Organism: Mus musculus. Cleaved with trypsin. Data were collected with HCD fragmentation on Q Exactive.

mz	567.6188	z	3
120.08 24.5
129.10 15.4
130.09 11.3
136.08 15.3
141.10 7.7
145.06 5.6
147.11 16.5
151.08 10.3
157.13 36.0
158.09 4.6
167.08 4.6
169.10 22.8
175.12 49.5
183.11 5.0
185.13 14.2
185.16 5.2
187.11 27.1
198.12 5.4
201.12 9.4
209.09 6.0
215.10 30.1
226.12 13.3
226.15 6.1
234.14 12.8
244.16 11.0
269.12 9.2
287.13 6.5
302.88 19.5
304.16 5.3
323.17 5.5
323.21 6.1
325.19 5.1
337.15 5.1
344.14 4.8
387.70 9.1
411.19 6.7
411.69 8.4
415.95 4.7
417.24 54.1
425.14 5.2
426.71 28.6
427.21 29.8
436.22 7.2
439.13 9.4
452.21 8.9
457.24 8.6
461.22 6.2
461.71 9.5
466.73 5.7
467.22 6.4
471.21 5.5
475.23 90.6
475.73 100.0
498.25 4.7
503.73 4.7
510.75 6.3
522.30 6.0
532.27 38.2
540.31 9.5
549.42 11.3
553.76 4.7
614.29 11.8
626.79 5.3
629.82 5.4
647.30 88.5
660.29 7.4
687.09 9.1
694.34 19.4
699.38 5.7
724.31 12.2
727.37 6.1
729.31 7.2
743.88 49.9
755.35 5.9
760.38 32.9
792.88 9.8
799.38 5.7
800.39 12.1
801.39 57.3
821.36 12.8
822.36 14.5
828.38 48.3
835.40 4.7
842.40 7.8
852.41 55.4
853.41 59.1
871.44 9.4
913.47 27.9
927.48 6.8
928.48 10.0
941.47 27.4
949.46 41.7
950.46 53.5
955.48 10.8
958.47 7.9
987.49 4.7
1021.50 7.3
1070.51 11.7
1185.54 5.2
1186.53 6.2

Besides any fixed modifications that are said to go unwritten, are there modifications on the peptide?
Yes, it carries deamidation on Q13.

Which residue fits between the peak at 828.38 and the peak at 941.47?
The gap equals 113.09 and corresponds to leucine or isoleucine (L/I), which has a residue mass of 113.08.

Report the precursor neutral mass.
1699.835 Da [(m/z − 1.00728) × 3].

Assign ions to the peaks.
158.09 y_1-NH3 | 175.12 y_1 | 187.11 a_2 | 215.10 b_2 | 287.13 y_2-NH3 | 304.16 y_2 | 344.14 int. DVE | 417.24 y_3 | 532.27 y_4 | 629.82 y_10(2+) | 647.30 y_5 | 694.34 y_11(2+) | 743.88 y_12(2+) | 755.35 b_13-NH3(2+) | 760.38 y_6 | 792.88 y_13-NH3(2+) | 800.39 a_7 | 801.39 y_13(2+) | 828.38 b_7 | 913.47 a_8 | 941.47 b_8

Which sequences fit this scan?
  VDVERDNLIDDLQ(deam)R (prob. 99%)